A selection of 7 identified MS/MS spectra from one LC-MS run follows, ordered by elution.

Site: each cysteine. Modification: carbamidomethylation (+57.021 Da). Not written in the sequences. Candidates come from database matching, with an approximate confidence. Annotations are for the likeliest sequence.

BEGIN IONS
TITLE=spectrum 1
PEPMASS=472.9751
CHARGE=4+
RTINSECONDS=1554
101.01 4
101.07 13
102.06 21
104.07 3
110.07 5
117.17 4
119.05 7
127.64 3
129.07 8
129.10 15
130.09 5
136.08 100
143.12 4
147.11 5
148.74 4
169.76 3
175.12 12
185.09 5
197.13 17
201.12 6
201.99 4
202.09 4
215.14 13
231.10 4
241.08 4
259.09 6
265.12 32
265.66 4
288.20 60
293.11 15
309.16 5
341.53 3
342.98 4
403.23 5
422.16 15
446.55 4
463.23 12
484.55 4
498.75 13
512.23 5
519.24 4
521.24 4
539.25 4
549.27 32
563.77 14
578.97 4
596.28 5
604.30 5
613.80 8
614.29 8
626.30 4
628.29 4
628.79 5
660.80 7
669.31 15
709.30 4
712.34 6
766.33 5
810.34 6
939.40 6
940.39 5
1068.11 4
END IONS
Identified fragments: 175.12 y(1), 288.20 y(2), 403.23 y(3), 712.34 y(6), 463.23 y(8)++, 309.16 y(8)+++, 498.75 y(9)++, 549.27 y(10)++, 613.80 y(11)++, 293.11 b(2), 422.16 b(3), 669.31 y(12)-NH3++, 265.12 a(2), 129.07 int AG, 231.10 int Q[Deamidated]T, 241.08 int EE-H2O, 259.09 int EE, 101.07 imm(Q), 102.06 imm(E), 110.07 imm(H), 136.08 imm(Y), 614.29 y(11)++ isotope
Leading candidate: YEELQQ[Deamidated]TAGRHGDDLR (0.90); else YEELQ[Deamidated]QTAGRHGDDLR (0.05)
The peaks do not settle the modification site.
Calculated monoisotopic mass: 1887.8711 Da | Precursor error: +0.1 ppm | Organism: Homo sapiens | Precursor neutral mass: 1887.871 Da

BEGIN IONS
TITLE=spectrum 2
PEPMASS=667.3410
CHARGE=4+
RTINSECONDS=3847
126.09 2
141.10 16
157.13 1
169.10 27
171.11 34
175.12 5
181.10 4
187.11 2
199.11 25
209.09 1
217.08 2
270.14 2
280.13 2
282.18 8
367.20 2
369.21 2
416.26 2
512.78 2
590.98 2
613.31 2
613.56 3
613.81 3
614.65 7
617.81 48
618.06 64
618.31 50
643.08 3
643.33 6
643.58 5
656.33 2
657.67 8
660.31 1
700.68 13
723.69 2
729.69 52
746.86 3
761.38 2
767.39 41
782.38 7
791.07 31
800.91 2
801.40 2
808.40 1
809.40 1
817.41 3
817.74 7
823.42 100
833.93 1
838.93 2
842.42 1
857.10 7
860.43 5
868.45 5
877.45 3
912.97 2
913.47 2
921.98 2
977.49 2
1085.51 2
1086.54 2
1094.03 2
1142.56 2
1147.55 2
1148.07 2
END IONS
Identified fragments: 175.12 y(1), 416.26 y(4), 868.45 y(8), 512.78 y(9)++, 590.98 y(16)+++, 614.65 y(17)+++, 657.67 y(18)+++, 700.68 y(19)+++, 1094.03 y(20)++, 729.69 y(20)+++, 767.39 y(21)+++, 791.07 y(22)+++, 823.42 y(23)+++, 617.81 y(23)++++, 857.10 y(24)+++, 643.08 y(24)++++, 199.11 b(2), 367.20 b(4), 656.33 y(6)-H2O, 833.93 y(15)-NH3++, 877.45 y(16)-NH3++, 977.49 y(18)-NH3++, 181.10 b(2)-H2O, 171.11 a(2), 141.10 int PA-CO, 169.10 int PA, 217.08 int SE, 270.14 int TPA, 282.18 int PAL, 369.21 int PALS, 618.06 y(23)++++ isotope, 618.31 y(23)++++ 2nd isotope, 643.33 y(24)++++ isotope, 643.58 y(24)++++ 2nd isotope
Leading candidate: PTPALSEEASSSSIRERPPEEVAAR (0.99)
Calculated monoisotopic mass: 2665.3307 Da | Precursor error: +1.6 ppm | Organism: Homo sapiens | Precursor neutral mass: 2665.335 Da

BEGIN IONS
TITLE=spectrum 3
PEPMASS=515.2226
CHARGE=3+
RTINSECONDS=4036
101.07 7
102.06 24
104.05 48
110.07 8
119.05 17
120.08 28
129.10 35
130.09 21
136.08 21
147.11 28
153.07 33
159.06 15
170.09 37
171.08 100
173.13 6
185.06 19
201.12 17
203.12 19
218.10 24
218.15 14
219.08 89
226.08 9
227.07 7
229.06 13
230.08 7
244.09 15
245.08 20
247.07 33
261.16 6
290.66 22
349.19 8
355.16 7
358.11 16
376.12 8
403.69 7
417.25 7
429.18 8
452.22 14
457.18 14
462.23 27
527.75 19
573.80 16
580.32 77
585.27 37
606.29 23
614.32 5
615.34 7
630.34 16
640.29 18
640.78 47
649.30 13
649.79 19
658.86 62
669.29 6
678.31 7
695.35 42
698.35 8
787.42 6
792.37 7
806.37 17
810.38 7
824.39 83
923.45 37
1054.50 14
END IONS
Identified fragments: 147.11 y(1), 261.16 y(2), 417.25 y(3), 580.32 y(4), 290.66 y(4)++, 695.35 y(5), 824.39 y(6), 923.45 y(7), 462.23 y(7)++, 1054.50 y(8), 527.75 y(8)++, 585.27 y(9)++, 649.30 y(10)++, 247.07 b(2), 129.10 y(1)-H2O, 130.09 y(1)-NH3, 806.37 y(6)-H2O, 403.69 y(6)-H2O++, 640.29 y(10)-H2O++, 640.78 y(10)-NH3++, 229.06 b(2)-H2O, 358.11 b(3)-NH3, 219.08 a(2), 227.07 int ED-H2O, 244.09 int QD, 245.08 int ED, 101.07 imm(Q), 102.06 imm(E), 104.05 imm(M), 136.08 imm(Y)
Leading candidate: N[Deamidated]MQDMVEDYRNK (0.90); else NMQ[Deamidated]DMVEDYRNK (0.10)
The peaks do not settle the modification site.
Calculated monoisotopic mass: 1542.6443 Da | Precursor error: +1.1 ppm | Organism: Homo sapiens | Precursor neutral mass: 1542.646 Da

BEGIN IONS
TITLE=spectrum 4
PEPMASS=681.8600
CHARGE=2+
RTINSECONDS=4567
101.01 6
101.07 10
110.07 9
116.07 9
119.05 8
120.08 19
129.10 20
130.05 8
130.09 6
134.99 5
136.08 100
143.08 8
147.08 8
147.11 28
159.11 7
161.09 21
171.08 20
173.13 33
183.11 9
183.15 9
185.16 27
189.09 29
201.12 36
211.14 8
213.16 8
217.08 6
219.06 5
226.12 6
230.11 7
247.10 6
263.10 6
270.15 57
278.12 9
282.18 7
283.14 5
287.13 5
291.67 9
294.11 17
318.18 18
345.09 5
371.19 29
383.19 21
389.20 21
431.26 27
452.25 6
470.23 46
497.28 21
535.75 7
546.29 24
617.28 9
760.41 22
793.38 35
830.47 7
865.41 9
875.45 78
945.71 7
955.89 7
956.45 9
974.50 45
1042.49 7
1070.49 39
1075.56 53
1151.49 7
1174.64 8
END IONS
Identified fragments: 147.11 y(1), 318.18 y(3), 431.26 y(4), 546.29 y(5), 760.41 y(7), 875.45 y(8), 974.50 y(9), 1075.56 y(10), 1174.64 y(11), 189.09 b(2), 389.20 b(4), 129.10 y(1)-H2O, 130.09 y(1)-NH3, 171.08 b(2)-H2O, 270.15 b(3)-H2O, 371.19 b(4)-H2O, 161.09 a(2), 173.13 int TV-CO, 183.11 int TV-H2O, 201.12 int TV, 217.08 int N[Deamidated]T
Leading candidate: STVTVN[Deamidated]TIDLGNK (0.99)
Calculated monoisotopic mass: 1361.7038 Da | Precursor error: +1.2 ppm | Organism: Homo sapiens | Precursor neutral mass: 1361.705 Da

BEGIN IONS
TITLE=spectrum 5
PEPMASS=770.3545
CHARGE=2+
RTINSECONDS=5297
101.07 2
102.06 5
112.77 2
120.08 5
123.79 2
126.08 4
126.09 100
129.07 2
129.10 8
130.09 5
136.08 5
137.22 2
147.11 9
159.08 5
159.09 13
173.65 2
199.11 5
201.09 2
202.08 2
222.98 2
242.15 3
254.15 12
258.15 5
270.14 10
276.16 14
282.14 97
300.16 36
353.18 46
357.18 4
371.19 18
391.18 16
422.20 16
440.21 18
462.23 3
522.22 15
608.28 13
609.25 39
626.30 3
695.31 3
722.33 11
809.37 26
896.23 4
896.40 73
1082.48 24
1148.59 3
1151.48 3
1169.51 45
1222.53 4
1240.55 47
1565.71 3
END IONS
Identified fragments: 147.11 y(1), 276.16 y(2), 391.18 y(3), 522.22 y(4), 609.25 y(5), 722.33 y(6), 809.37 y(7), 896.40 y(8), 1082.48 y(9), 1169.51 y(10), 1240.55 y(11), 300.16 b(2), 371.19 b(3), 129.10 y(1)-H2O, 130.09 y(1)-NH3, 258.15 y(2)-H2O, 282.14 b(2)-H2O, 353.18 b(3)-H2O, 440.21 b(4)-H2O, 626.30 b(5)-H2O, 159.08 int AS, 102.06 imm(E), 159.09 imm(W)
Leading candidate: [Acetyl]-EKASWSSLSMDEK (0.90); else EK[Acetyl]ASWSSLSMDEK (0.05)
The peaks do not settle the modification site.
Calculated monoisotopic mass: 1538.6923 Da | Precursor error: +1.4 ppm | Organism: Homo sapiens | Precursor neutral mass: 1538.694 Da

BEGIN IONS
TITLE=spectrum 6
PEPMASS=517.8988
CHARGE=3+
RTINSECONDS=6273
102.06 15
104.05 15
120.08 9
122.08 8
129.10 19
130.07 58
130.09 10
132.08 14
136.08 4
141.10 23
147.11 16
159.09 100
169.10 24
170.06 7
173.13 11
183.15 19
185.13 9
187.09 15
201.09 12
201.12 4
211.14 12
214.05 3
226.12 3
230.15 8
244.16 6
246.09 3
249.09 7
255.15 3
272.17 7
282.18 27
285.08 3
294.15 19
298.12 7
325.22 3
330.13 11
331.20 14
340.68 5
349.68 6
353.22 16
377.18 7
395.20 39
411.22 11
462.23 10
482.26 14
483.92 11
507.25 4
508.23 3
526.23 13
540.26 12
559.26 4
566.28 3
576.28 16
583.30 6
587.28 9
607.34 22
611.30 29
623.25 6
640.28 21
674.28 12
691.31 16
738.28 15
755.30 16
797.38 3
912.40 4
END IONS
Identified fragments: 147.11 y(1), 294.15 y(2), 395.20 y(3), 526.23 y(4), 640.28 y(5), 755.30 y(6), 169.10 b(2), 282.18 b(3), 353.22 b(4), 482.26 b(5), 611.30 b(6), 797.38 b(7), 912.40 b(8), 129.10 y(1)-H2O, 130.09 y(1)-NH3, 230.15 y(2)-CH4SO, 331.20 y(3)-CH4SO, 377.18 y(3)-H2O, 462.23 y(4)-CH4SO, 508.23 y(4)-H2O, 576.28 y(5)-CH4SO, 623.25 y(5)-NH3, 691.31 y(6)-CH4SO, 738.28 y(6)-NH3, 141.10 a(2), 325.22 a(4), 183.15 int PL-CO, 185.13 int LA, 201.09 int AE, 211.14 int PL, 246.09 int NM, 249.09 int TM[Oxidation], 330.13 int AEE, 411.22 int PLAE, 540.26 int PLAEE, 102.06 imm(E), 104.05 imm(M), 159.09 imm(W)
Leading candidate: APLAEEWDNMTM[Oxidation]K (0.99)
Calculated monoisotopic mass: 1550.6745 Da | Precursor error: +0.0 ppm | Organism: Homo sapiens | Precursor neutral mass: 1550.675 Da

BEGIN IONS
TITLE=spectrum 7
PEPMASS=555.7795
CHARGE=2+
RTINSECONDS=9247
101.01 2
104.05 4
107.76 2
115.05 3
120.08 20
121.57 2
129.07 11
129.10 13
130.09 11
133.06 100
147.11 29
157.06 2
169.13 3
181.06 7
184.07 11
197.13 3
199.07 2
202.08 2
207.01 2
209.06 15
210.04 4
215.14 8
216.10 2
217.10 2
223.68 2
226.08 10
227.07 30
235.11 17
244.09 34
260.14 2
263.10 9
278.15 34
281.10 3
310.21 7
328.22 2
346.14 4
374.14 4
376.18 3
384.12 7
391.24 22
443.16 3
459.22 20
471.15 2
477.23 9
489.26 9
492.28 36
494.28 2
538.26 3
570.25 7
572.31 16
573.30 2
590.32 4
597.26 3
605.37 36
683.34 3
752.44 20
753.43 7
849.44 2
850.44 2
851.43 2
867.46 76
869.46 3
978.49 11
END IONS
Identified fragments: 147.11 y(1), 278.15 y(2), 391.24 y(3), 492.28 y(4), 605.37 y(5), 752.44 y(6), 867.46 y(7), 244.09 b(2), 129.10 y(1)-H2O, 130.09 y(1)-NH3, 260.14 y(2)-H2O, 849.44 y(7)-H2O, 850.44 y(7)-NH3, 978.49 y(8)-NH3, 489.26 y(8)-H2O++, 226.08 b(2)-H2O, 227.07 b(2)-NH3, 216.10 a(2), 197.13 int LT-H2O, 215.14 int LT, 235.11 int N[Deamidated]F-CO, 263.10 int N[Deamidated]F, 310.21 int LTL-H2O, 328.22 int LTL, 376.18 int N[Deamidated]FL, 477.23 int N[Deamidated]FLT, 104.05 imm(M), 120.08 imm(F), 851.43 y(7)-NH3 isotope
Leading candidate: DQN[Deamidated]FLTLMK (0.99)
Calculated monoisotopic mass: 1109.5427 Da | Precursor error: +1.6 ppm | Organism: Homo sapiens | Precursor neutral mass: 1109.544 Da

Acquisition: The sample was obtained from Homo sapiens. The sample: method: Q Exactive, LC-MS/MS. Protein cleavage by trypsin. Peptide fragmentation: HCD.